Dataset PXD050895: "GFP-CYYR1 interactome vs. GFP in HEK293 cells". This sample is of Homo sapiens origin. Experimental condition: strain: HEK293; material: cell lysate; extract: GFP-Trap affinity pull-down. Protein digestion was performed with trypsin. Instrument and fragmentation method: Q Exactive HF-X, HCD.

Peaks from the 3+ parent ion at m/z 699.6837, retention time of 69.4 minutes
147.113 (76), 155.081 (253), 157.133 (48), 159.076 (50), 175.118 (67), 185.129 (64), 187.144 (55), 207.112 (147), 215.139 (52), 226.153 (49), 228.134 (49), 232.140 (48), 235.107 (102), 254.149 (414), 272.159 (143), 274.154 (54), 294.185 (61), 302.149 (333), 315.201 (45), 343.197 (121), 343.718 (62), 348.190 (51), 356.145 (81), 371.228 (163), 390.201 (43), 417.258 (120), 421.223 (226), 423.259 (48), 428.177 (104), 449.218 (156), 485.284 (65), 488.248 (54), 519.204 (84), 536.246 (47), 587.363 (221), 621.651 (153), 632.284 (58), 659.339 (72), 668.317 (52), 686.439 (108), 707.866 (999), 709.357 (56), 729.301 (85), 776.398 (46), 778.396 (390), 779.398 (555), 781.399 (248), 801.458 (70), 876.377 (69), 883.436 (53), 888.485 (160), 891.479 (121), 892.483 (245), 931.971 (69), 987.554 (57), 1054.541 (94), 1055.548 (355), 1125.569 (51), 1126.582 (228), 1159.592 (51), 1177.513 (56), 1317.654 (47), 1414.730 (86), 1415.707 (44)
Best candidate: FSPGFFPGTGDVSDVGLGKGR [0.99]
Modifications: none; Mass error: -1.6 ppm; Intensity explained: 45%; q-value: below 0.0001; Taxon: Homo sapiens; Precursor neutral mass: 2096.029 Da; Order not fixed by the main ion series: F1-S2, G4-F5, G8-T9, G10-D11, G16-L17, G18-K19
Identified fragments:
147.113 76 unknown
155.081 253 unknown
157.133 48 unknown
159.076 50 unknown
175.118 67 y1
185.129 64 unknown
187.144 55 unknown
207.112 147 a2
215.139 52 unknown
226.153 49 unknown
228.134 49 internal-GLG
232.140 48 y2
235.107 102 b2
254.149 414 unknown
272.159 143 unknown
274.154 54 unknown
294.185 61 y6^2
302.149 333 internal-PGF
315.201 45 unknown
343.197 121 unknown
343.718 62 y7^2
348.190 51 unknown
356.145 81 unknown
371.228 163 unknown
390.201 43 unknown
417.258 120 y4
421.223 226 unknown
423.259 48 unknown
428.177 104 internal-PGTGD
449.218 156 internal-PGFF
485.284 65 y10-H2O^2
488.248 54 unknown
519.204 84 unknown
536.246 47 b5
587.363 221 y6
621.651 153 y19^3
632.284 58 unknown
659.339 72 y14^2
668.317 52 unknown
686.439 108 y7
707.866 999 y15^2
709.357 56 unknown
729.301 85 unknown
776.398 46 unknown
778.396 390 unknown
779.398 555 unknown
781.399 248 y16^2
801.458 70 y8
876.377 69 unknown
883.436 53 y18^2
888.485 160 y9
891.479 121 unknown
892.483 245 unknown
931.971 69 y19^2
987.554 57 y10
1054.541 94 unknown
1055.548 355 unknown
1125.569 51 unknown
1126.582 228 unknown
1159.592 51 y12
1177.513 56 unknown
1317.654 47 y14
1414.730 86 y15
1415.707 44 unknown